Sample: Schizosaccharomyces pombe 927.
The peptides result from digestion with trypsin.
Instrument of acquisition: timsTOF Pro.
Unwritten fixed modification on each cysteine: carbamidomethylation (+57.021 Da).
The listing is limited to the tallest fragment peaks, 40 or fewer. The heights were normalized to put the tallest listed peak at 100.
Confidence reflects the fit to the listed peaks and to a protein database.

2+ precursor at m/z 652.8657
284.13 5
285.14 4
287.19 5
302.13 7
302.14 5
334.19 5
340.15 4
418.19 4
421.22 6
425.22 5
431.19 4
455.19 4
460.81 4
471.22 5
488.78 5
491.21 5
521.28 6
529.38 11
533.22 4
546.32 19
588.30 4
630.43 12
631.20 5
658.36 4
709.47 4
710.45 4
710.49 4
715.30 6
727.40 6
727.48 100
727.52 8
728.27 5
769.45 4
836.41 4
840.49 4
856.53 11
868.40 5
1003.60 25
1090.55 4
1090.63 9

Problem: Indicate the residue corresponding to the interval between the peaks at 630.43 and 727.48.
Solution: The spacing comes out at 97.05. That corresponds to proline (P), residue mass 97.05.

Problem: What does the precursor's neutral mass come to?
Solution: 1303.717 Da, calculated as (m/z − 1.00728) × 2.

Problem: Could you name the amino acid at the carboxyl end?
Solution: Arginine (R).

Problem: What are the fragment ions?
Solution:
m/z 529.38: y4+
m/z 630.43: y5+
m/z 727.48: y6+
m/z 856.53: y7+
m/z 1003.60: y8+
m/z 1090.63: y9+
m/z 302.14: b3+
m/z 709.47: y6-H2O+
m/z 710.45: y6-NH3+
m/z 284.13: b3-H2O+
m/z 431.19: b4-H2O+

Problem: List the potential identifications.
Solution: DVSFEPTLIKR (0.99)

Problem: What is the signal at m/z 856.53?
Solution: Peak at m/z 856.53, assigned y7+: the last 7 residues (EPTLIKR), charge 1+.

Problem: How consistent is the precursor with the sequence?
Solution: By calculation the m/z is 652.8641, which means an error of +2.5 ppm.

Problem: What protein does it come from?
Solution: Tripeptidyl-peptidase 2 homolog (tpp2, Q9UT05), residues 654 to 664.